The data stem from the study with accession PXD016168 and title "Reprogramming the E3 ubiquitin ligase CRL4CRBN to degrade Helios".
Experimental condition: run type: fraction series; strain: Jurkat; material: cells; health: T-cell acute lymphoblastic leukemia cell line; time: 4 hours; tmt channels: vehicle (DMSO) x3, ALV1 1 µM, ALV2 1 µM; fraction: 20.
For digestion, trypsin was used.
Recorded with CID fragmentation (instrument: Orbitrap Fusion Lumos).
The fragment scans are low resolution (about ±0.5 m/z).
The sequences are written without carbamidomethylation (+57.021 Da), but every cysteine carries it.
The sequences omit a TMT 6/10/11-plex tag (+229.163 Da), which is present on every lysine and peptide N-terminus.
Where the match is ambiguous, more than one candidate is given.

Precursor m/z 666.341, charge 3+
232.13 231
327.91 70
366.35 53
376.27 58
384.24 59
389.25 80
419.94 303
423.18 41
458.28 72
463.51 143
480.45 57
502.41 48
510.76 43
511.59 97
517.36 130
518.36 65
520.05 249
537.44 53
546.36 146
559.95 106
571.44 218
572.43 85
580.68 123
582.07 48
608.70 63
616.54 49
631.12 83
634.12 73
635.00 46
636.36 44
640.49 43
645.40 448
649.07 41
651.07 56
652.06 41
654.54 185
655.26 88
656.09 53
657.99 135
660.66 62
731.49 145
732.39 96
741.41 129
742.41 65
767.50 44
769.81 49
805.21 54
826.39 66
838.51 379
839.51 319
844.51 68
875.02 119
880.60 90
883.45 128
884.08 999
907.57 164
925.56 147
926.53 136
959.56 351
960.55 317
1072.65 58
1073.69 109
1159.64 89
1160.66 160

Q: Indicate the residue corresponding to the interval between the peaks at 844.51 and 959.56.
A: With a residue mass of 115.03, aspartate (D) matches the gap of 115.05.

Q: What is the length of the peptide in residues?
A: Length: 16 residues.

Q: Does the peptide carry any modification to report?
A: No, none.

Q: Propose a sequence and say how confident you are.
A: NNICLDLSPSHGLDGR
Confidence: almost certain

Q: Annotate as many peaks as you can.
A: y8 = 838.51, b6 = 959.56, y8++ = 419.94, y10++ = 520.05, y2 = 232.13, b3 = 571.44, y6 = 654.54, y9 = 925.56, b4 = 731.49, y9++ = 463.51, y5 = 517.36, y7 = 741.41, b14++ = 883.45, b8++ = 580.68, b8 = 1159.64, b3 M+1 = 572.43, y12++ = 634.12, b2 = 458.28, y6++ = 327.91, b5 = 844.51, y7 M+1 = 742.41, b7 = 1072.65, y6-H2O = 636.36

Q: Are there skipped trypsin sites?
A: No site was missed.

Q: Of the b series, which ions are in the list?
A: b2, b3, b4, b5, b6, b7, b8 and b14.